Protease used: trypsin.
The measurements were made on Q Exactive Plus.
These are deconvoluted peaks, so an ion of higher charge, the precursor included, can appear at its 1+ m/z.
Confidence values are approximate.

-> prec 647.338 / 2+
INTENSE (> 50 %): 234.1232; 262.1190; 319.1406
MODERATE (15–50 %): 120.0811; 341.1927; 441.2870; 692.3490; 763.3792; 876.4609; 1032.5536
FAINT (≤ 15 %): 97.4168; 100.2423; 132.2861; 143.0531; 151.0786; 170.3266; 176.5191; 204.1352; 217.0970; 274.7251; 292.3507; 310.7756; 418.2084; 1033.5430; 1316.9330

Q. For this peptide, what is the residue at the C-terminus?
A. Lysine, K.

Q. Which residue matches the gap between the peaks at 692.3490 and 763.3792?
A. The gap comes to 71.0302. The residue that fits is alanine (A), residue mass 71.0371.

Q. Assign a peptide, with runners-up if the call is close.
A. NFGVIAHVDHGK (confident, 99%)

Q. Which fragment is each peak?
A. y2 at 204.1352, y3 at 341.1927, y6 at 692.3490, y7 at 763.3792, y8 at 876.4609, y10 at 1032.5536, b2 at 262.1190, b3 at 319.1406, b4 at 418.2084, a2 at 234.1232, imm. F at 120.0811

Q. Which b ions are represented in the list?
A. b2, b3 and b4.

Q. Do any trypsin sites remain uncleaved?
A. There are none.